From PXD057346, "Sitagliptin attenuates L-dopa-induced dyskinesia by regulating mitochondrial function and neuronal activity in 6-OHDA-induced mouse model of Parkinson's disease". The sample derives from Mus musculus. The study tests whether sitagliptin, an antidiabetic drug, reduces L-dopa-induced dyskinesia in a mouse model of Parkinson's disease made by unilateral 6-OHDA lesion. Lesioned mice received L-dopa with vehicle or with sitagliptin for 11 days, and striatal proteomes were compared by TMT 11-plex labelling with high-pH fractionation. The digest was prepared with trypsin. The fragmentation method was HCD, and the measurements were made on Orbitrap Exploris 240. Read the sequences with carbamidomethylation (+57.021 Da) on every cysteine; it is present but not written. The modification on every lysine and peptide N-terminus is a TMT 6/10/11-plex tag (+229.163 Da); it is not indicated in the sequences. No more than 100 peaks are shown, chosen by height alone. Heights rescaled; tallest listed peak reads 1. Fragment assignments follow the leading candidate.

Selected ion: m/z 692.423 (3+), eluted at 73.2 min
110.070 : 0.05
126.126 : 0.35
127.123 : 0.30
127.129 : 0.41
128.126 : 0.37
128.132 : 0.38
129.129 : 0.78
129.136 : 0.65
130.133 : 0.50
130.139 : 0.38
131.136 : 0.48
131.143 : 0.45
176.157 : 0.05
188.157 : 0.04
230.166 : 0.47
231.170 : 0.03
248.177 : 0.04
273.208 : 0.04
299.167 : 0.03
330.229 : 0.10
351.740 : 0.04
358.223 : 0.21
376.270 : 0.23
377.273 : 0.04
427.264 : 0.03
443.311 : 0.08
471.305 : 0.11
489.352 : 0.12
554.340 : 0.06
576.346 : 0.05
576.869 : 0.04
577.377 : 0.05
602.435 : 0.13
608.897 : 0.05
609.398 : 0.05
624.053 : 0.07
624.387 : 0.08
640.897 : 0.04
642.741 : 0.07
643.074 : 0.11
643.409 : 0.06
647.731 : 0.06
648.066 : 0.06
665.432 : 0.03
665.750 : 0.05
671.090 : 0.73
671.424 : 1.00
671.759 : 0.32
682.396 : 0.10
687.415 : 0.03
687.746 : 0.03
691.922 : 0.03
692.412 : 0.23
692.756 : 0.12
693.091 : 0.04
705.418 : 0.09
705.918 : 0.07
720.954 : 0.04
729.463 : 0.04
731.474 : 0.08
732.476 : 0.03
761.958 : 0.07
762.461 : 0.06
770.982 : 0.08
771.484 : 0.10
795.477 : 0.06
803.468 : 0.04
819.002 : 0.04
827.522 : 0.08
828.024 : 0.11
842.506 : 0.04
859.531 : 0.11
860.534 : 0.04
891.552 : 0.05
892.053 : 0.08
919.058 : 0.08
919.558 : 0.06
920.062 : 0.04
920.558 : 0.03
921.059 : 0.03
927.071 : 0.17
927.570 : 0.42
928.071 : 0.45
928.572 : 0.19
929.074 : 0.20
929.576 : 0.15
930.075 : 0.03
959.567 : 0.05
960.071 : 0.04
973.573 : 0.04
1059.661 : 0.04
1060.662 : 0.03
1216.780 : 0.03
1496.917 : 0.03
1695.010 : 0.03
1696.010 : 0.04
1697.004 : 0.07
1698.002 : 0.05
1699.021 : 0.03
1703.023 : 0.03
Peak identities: 126.126 is tag reporter, 127.123 is tag reporter, 127.129 is tag reporter, 128.126 is tag reporter, 128.132 is tag reporter, 129.129 is tag reporter, 129.136 is tag reporter, 130.133 is tag reporter, 130.139 is tag reporter, 131.136 is tag reporter, 131.143 is tag reporter, 230.166 is cleaved tag, 231.170 is cleaved tag isotope, 330.229 is a1, 358.223 is b1, 376.270 is y1, 377.273 is y1 isotope, 443.311 is a2, 471.305 is b2, 489.352 is y2, 554.340 is b3-CH4SO, 602.435 is y3, 608.897 is y6++, 609.398 is y6++ isotope, 665.432 is y7++, 671.090 is precursor-CH4SO+++, 671.424 is precursor-CH4SO+++ isotope, 671.759 is precursor-CH4SO+++ 2nd isotope, 682.396 is b4-CH4SO, 720.954 is y8-NH3++, 729.463 is y8++, 731.474 is y4, 732.476 is y4 isotope, 795.477 is b5-CH4SO, 842.506 is y5-NH3, 859.531 is y5, 860.534 is y5 isotope, 1216.780 is y6
Call: QLM[Oxidation]QIKQELLK
Match confidence: 99%
Modifications: oxidation on M3; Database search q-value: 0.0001; Organism: Mus musculus